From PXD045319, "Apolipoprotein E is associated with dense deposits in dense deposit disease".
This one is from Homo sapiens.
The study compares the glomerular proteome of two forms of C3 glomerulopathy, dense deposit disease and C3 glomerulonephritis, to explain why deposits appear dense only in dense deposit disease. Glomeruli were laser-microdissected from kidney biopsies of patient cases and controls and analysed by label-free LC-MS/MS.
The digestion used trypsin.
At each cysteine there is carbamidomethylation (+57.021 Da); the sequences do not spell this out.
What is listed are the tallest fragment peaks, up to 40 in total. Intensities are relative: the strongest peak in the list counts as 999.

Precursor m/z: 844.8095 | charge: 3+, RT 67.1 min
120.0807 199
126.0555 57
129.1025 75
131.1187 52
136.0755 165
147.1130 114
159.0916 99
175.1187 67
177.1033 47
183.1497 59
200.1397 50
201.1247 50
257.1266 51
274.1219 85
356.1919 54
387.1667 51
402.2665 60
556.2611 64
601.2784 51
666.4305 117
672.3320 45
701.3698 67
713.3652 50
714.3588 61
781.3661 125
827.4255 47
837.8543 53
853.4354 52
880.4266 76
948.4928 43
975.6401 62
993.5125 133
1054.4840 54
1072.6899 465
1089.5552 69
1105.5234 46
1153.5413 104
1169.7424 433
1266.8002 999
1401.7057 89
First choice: LCPGGAGGQQQVLPPPPLVPVVPVR (90%)
Theoretical neutral mass: 2531.4046 Da
Share of listed intensity explained: 55%
Cleavages seen: 10 of 24
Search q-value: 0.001
Protein: Angiopoietin-related protein 6 (ANGPTL6, Q8NI99)
Protein positions: 184-208
Species: Homo sapiens
Precursor neutral mass: 2531.407 Da
Assigned peaks: [(175.12, "y1"), (666.43, "y6"), (975.64, "y9"), (1072.69, "y10"), (1169.74, "y11"), (1266.80, "y12"), (274.12, "b2"), (556.26, "b6"), (1054.48, "b11"), (1153.54, "b12"), (257.13, "int(QQ)"), (356.19, "int(QQV)")]